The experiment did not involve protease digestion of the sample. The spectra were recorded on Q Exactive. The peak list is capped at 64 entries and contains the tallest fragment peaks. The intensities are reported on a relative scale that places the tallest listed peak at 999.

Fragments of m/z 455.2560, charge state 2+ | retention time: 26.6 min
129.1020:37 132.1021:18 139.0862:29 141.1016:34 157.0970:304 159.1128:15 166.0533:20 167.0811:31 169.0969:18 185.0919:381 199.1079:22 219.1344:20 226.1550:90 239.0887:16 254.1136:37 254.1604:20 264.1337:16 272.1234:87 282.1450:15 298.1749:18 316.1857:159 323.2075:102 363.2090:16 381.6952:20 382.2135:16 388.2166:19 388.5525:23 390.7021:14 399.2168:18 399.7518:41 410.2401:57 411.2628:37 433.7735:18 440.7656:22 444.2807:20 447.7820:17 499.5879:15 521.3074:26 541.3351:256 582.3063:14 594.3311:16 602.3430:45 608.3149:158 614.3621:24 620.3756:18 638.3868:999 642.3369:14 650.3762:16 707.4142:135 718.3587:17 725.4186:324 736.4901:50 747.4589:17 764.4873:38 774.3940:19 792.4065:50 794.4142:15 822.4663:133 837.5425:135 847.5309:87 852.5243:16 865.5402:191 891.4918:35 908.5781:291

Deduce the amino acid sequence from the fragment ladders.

Precursor record: m/z 455.2560 | charge 2+ | neutral mass 908.497 Da.

y-ion ladder, read starting at the C-terminus, from H2O plus a proton (19.018):
y2 219.1344: +200.1166 = maybe L/I + S, or T + V; order not shown
y3 316.1857: +97.0513 = P
y4 444.2807: +128.0950 = K
y5 541.3351: +97.0544 = P
y6 638.3868: +97.0517 = P
y7 725.4186: +87.0318 = S
y8 822.4663: +97.0477 = P
From the last y ion up to MH+: 87.04 = S

Reading from the N-terminal end, the b series starts at a proton (1.007):
b2 185.0919: +184.0846 = maybe P + S; order not shown
b3 272.1234: +87.0315 = S
b ion 594.3311: +322.2077 = unidentified residues
End of the b ladder to MH+ - H2O: 297.16 = unidentified residues

These steps get as far as SPSPPKP[200.1166 Da], leaving the gaps open.

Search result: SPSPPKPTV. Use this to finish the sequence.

200.1166: TV, 200.116 by calculation
Total: 908.497 Da calculated, 908.497 Da from the precursor.

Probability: 99%
Fragment annotation: 157.0970 a2; 167.0811 b2-H2O; 185.0919 b2; 199.1079 int. PT; 219.1344 y2; 226.1550 int. PK; 254.1136 b3-H2O; 264.1337 int. PSP-H2O; 272.1234 b3; 282.1450 int. PSP; 298.1749 y3-H2O; 316.1857 y3; 323.2075 int. PPK; 363.2090 y7^2+; 410.2401 int. SPPK; 444.2807 y4; 521.3074 int. PPKPT; 541.3351 y5; 594.3311 b6; 620.3756 y6-H2O; 638.3868 y6; 707.4142 y7-H2O; 725.4186 y7; 822.4663 y8